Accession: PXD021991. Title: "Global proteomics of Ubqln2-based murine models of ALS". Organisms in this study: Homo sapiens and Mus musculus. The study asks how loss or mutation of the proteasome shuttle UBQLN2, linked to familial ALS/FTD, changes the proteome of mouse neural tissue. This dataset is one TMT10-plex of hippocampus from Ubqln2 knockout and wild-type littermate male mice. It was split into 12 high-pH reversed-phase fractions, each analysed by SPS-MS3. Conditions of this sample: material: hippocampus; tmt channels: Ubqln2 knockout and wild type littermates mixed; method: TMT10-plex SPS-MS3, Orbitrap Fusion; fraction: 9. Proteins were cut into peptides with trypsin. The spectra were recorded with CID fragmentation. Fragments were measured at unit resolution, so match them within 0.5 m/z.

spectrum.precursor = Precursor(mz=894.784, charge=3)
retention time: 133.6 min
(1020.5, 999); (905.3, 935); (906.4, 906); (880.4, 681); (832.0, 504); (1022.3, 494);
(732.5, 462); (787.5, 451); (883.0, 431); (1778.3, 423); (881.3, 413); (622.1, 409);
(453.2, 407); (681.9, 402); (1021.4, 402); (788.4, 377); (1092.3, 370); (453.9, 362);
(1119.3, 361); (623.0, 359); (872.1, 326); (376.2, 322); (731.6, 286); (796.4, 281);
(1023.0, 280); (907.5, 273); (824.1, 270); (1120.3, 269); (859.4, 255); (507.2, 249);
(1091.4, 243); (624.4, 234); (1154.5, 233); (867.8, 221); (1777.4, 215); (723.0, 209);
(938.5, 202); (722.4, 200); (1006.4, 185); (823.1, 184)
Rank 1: (tmt)-EELNGSFLNQTEADPSVDMK(tmt) - high
Matched intensity: 51%
Neutral mass: 2681.330 Da
Order not shown by the fragments: E1-S6, N9-T11, P15-V17
Peak assignments:
(1020.5, 999) [y(7)]; (905.3, 935) [y(6)]; (906.4, 906) [unassigned]; (880.4, 681) [b(14)-H2O²⁺]; (832.0, 504) [b(13)²⁺]; (1022.3, 494) [unassigned];
(732.5, 462) [unassigned]; (787.5, 451) [b(12)-H2O²⁺]; (883.0, 431) [unassigned]; (1778.3, 423) [unassigned]; (881.3, 413) [unassigned]; (622.1, 409) [y(3)];
(453.2, 407) [y(6)²⁺]; (681.9, 402) [unassigned]; (1021.4, 402) [y(7) 13C]; (788.4, 377) [unassigned]; (1092.3, 370) [unassigned]; (453.9, 362) [unassigned];
(1119.3, 361) [b(8)]; (623.0, 359) [unassigned]; (872.1, 326) [unassigned]; (376.2, 322) [y(1)]; (731.6, 286) [b(11)²⁺]; (796.4, 281) [b(12)²⁺];
(1023.0, 280) [unassigned]; (907.5, 273) [unassigned]; (824.1, 270) [unassigned]; (1120.3, 269) [b(8) 13C]; (859.4, 255) [b(6)]; (507.2, 249) [y(2)];
(1091.4, 243) [y(8)]; (624.4, 234) [unassigned]; (1154.5, 233) [unassigned]; (867.8, 221) [unassigned]; (1777.4, 215) [unassigned]; (723.0, 209) [b(11)-H2O²⁺];
(938.5, 202) [unassigned]; (722.4, 200) [unassigned]; (1006.4, 185) [b(7)]; (823.1, 184) [b(13)-H2O²⁺]